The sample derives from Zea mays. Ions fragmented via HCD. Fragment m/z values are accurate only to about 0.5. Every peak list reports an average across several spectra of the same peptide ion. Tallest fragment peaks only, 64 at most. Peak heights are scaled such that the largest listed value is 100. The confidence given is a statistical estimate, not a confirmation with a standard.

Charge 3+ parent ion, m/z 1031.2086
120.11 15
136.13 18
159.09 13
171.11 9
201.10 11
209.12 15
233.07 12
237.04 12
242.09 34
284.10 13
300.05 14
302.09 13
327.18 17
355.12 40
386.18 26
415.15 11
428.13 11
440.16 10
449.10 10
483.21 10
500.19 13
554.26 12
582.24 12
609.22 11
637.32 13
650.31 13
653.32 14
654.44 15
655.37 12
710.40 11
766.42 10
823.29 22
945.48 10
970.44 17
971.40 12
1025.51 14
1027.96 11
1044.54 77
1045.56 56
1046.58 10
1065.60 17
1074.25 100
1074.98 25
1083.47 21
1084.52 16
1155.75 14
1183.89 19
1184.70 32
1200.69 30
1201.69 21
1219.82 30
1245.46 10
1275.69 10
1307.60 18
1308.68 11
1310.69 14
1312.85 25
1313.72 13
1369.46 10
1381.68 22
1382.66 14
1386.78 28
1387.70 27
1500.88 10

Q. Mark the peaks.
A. 120.11 imm. F; 136.13 imm. Y; 159.09 imm. W; 171.11 b_2; 242.09 b_3; 327.18 a_4; 355.12 b_4; 386.18 y_4; 483.21 y_5-NH3; 500.19 y_5; 637.32 y_6; 654.44 b_6; 766.42 y_7; 823.29 y_8; 945.48 b_9; 970.44 y_9; 971.40 y_9 isotope; 1074.25 y_22^2+; 1083.47 y_10; 1084.52 y_10 isotope; 1155.75 y_23^2+; 1219.82 y_25^2+; 1310.69 y_12; 1312.85 y_26^2+; 1369.46 y_27^2+; 1381.68 y_13; 1382.66 y_13 isotope

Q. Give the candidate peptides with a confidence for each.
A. IGAILWAGYPGEAGGIAIAQVLFGEHNPGGR
Certainty: 0.99
Could also be: nothing close

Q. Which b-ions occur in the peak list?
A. b2, b3, b4, b6 and b9.

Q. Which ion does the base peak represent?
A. Ion: y_22^2+. m/z: 1074.25. Corresponds to the last 22 residues (PGEAGGIAIAQVLFGEHNPGGR), charge 2+.

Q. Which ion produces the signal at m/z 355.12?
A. m/z 355.12 is labelled b_4, which refers to the first 4 residues (IGAI), charge 1+.